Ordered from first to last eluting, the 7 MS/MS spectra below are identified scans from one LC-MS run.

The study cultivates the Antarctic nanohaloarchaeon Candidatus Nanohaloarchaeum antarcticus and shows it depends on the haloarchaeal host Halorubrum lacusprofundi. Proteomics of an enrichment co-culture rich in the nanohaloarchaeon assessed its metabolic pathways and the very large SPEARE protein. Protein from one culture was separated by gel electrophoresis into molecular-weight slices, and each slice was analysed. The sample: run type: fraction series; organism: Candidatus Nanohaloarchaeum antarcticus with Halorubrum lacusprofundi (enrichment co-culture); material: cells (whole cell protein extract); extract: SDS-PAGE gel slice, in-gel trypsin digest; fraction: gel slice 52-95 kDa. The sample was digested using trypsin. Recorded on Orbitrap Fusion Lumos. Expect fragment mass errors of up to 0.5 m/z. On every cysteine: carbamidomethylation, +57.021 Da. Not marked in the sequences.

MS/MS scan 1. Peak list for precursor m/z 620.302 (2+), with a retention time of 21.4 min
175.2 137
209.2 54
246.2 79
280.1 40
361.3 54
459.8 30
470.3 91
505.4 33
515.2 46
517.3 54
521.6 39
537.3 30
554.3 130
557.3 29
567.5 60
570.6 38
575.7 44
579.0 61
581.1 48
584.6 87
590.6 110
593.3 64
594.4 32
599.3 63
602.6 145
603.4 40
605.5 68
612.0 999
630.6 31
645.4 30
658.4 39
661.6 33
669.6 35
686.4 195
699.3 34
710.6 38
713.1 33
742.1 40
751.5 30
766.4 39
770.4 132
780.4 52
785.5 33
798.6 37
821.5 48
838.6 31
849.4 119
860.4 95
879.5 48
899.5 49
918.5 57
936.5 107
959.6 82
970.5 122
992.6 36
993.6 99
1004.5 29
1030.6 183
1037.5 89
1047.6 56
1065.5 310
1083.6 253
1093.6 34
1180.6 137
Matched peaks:
- y1, 175.2
- b4, 470.3
- y4-NH3, 537.3
- y4, 554.3
- b5, 557.3
- a6, 658.4
- b6, 686.4
- y6, 770.4
- a7, 821.5
- b7, 849.4
- y7, 899.5
- b8-H2O, 918.5
- b8, 936.5
- y8, 970.5
- a9, 1037.5
- b9-H2O, 1047.6
- b9, 1065.5
- y9, 1083.6
Assignment: RLAESEYSER (confidence 99%)
Elemental formula: C51H82N16O20 | Theoretical neutral mass: 1238.5891 Da | Intensity explained: 36% | Bonds covered: 9 of 9 | Observed mass: 1238.589 Da

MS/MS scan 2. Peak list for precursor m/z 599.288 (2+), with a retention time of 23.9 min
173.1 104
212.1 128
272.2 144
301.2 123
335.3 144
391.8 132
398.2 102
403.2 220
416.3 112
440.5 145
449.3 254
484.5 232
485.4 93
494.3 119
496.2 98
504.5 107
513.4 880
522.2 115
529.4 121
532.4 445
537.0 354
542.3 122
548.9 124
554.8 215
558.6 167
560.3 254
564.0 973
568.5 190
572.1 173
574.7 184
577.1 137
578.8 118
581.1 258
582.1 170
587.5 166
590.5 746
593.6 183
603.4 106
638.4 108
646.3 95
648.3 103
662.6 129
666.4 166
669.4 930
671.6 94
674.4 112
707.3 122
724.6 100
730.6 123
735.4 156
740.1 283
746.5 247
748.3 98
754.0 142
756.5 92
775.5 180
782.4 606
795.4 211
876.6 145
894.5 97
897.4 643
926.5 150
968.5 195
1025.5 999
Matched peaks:
- b2, 173.1
- b3-H2O, 212.1
- y2, 272.2
- b4, 301.2
- y5^2, 335.3
- y6^2, 391.8
- b5-H2O, 398.2
- y3, 403.2
- b5, 416.3
- y7^2, 449.3
- y9^2, 513.4
- b6, 529.4
- y4, 532.4
- y10^2, 564.0
- prec-H2O^2, 590.5
- b7-H2O, 648.3
- b7, 666.4
- y5, 669.4
- y6, 782.4
- b8, 795.4
- y7, 897.4
- b9, 926.5
- y8, 968.5
- y9, 1025.5
Assignment: ATGADLHEMPR (confidence 99%)
Elemental formula: C49H80N16O17S | Theoretical neutral mass: 1196.5608 Da | Intensity explained: 58% | Bonds covered: 9 of 10 | Observed mass: 1196.561 Da

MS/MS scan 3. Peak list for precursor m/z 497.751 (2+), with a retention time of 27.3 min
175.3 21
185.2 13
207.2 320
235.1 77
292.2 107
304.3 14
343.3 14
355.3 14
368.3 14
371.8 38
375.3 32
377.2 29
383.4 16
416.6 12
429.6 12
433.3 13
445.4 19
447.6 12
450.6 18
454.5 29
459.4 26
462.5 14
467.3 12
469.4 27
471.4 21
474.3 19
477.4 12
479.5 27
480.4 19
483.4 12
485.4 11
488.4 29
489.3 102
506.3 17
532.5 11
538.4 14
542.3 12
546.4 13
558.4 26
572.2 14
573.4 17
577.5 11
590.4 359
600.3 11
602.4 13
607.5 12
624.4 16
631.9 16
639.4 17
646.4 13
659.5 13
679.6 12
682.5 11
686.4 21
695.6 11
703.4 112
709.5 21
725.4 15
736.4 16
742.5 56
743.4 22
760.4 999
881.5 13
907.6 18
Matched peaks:
- y1, 175.3
- a2, 207.2
- b2, 235.1
- b3, 292.2
- y7-H2O^2, 371.8
- y3, 375.3
- a4, 377.2
- y8^2, 454.5
- y4-H2O, 471.4
- b5-H2O, 488.4
- y4, 489.3
- y5, 590.4
- y6-NH3, 686.4
- y6, 703.4
- y7-H2O, 742.5
- y7, 760.4
Assignment: SFGLTNAER (confidence 99%)
Elemental formula: C42H67N13O15 | Theoretical neutral mass: 993.4880 Da | Intensity explained: 76% | Bonds covered: 7 of 8 | Observed mass: 993.487 Da

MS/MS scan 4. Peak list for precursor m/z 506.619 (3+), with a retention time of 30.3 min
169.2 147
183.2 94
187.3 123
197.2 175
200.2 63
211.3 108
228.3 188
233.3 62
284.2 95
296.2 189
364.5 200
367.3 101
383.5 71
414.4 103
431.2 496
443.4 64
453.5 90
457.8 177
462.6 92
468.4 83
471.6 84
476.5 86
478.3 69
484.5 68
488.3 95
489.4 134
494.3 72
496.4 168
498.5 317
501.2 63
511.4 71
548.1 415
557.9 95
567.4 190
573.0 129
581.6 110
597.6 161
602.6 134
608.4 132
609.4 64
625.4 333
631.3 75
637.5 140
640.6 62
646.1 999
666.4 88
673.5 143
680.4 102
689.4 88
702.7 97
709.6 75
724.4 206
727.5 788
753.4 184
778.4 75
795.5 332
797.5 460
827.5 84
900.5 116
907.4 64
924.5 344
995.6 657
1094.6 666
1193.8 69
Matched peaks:
- a2, 200.2
- b2, 228.3
- y2, 284.2
- y3, 383.5
- y12^3, 431.2
- y9-H2O^2, 489.4
- y4-NH3, 494.3
- y9^2, 498.5
- y4, 511.4
- y10^2, 548.1
- y11^2, 597.6
- y5-NH3, 608.4
- y5-NH3 isotope, 609.4
- y5, 625.4
- y12^2, 646.1
- y6, 724.4
- y7-NH3, 778.4
- y7, 795.5
- y8-NH3, 907.4
- y8, 924.5
- y9, 995.6
- y10, 1094.6
- y11, 1193.8
Assignment: INPVVAEAVNQVHK (confidence 99%)
Elemental formula: C67H112N20O20 | Theoretical neutral mass: 1516.8362 Da | Intensity explained: 52% | Bonds covered: 11 of 13 | Observed mass: 1516.835 Da

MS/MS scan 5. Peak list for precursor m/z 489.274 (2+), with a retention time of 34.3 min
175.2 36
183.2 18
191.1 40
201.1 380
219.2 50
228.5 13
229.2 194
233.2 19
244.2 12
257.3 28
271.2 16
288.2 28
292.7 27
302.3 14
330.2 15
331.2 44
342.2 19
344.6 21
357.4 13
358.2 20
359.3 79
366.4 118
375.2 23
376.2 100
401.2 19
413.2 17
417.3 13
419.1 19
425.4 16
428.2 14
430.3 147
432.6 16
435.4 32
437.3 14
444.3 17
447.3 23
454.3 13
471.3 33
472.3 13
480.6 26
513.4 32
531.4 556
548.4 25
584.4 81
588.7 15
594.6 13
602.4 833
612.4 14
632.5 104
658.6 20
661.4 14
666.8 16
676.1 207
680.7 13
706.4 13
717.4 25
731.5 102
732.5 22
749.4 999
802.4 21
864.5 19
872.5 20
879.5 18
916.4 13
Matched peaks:
- y1, 175.2
- a2, 201.1
- b2, 229.2
- y5-H2O^2, 257.3
- y2, 288.2
- y6-H2O^2, 292.7
- b3-H2O, 358.2
- y3, 359.3
- y7-H2O^2, 366.4
- y7^2, 375.2
- b3, 376.2
- y4, 430.3
- b4, 447.3
- y5-H2O, 513.4
- y5, 531.4
- b5, 548.4
- y6-H2O, 584.4
- y6, 602.4
- y7-H2O, 731.5
- y7, 749.4
Assignment: DLFATAALR (confidence 99%)
Elemental formula: C44H72N12O13 | Theoretical neutral mass: 976.5342 Da | Intensity explained: 77% | Bonds covered: 7 of 8 | Observed mass: 976.533 Da

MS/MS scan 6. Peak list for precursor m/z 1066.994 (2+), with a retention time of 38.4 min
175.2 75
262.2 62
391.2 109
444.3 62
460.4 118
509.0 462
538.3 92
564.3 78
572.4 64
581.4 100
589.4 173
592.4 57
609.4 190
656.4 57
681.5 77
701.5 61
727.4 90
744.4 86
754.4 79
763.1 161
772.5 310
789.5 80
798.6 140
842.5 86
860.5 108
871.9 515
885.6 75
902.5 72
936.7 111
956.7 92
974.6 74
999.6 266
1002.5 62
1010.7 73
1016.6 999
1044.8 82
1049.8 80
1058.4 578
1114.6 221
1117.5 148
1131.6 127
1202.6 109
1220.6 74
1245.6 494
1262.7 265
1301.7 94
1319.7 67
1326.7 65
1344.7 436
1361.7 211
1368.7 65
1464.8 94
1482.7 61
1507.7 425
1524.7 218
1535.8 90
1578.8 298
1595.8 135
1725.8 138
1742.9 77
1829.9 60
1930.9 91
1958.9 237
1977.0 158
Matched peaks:
- y1, 175.2
- b3, 262.2
- b4, 391.2
- y3, 460.4
- b5, 538.3
- y4-NH3, 572.4
- a6, 581.4
- y4, 589.4
- b6, 609.4
- y11^2, 681.5
- y5-NH3, 701.5
- a7, 744.4
- b7-H2O, 754.4
- y12^2, 763.1
- b7, 772.5
- y6, 789.5
- y13^2, 798.6
- y14^2, 871.9
- y7-NH3, 885.6
- y7, 902.5
- y15^2, 936.7
- a9, 974.6
- y8-NH3, 999.6
- b9, 1002.5
- y8, 1016.6
- prec-H2O^2, 1058.4
- y9-NH3, 1114.6
- b10, 1117.5
- y9, 1131.6
- y10-NH3, 1245.6
- y10, 1262.7
- b12-H2O, 1326.7
- b12, 1344.7
- y11, 1361.7
- y12-NH3, 1507.7
- y12, 1524.7
- y13-NH3, 1578.8
- y13, 1595.8
- y14-NH3, 1725.8
- y14, 1742.9
- b16, 1829.9
- a17, 1930.9
- b17, 1958.9
Assignment: GGFEFAYVMDNLAEERER (confidence 99%)
Elemental formula: C93H137N25O31S | Theoretical neutral mass: 2131.9633 Da | Intensity explained: 80% | Bonds covered: 14 of 17 | Observed mass: 2131.973 Da

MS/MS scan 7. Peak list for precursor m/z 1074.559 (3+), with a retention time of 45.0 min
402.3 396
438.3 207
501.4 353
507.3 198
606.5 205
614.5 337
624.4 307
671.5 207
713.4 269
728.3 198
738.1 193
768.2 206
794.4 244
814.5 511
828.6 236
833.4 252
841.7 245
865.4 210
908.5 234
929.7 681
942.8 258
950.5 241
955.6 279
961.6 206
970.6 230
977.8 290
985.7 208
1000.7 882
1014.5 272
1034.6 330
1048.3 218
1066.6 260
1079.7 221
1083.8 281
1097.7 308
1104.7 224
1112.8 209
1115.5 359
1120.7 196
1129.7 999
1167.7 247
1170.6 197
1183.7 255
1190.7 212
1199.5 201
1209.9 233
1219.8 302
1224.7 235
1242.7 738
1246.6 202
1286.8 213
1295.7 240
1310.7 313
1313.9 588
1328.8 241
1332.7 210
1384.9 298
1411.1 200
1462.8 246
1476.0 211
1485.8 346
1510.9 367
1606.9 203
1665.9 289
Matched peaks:
- y3, 402.3
- b5-H2O, 438.3
- y4, 501.4
- y5, 614.5
- b7-H2O, 624.4
- a8, 671.5
- y6, 713.4
- b15^2, 738.1
- y7 or b9, 814.5
- y8, 929.7
- y9, 1000.7
- b11, 1014.5
- b12-H2O, 1097.7
- y20^2, 1104.7
- b12, 1115.5
- y10, 1129.7
- y11-H2O, 1224.7
- y11, 1242.7
- y12-H2O or b26-H2O^2, 1295.7
- y12, 1313.9
- y13, 1384.9
- b28^2, 1411.1
Assignment: ALATVSVGDAETPVYFSEAALEADTVLVINR (confidence 90%)
Elemental formula: C143H229N35O49 | Theoretical neutral mass: 3220.6503 Da | Intensity explained: 46% | Bonds covered: 13 of 30 | Observed mass: 3220.655 Da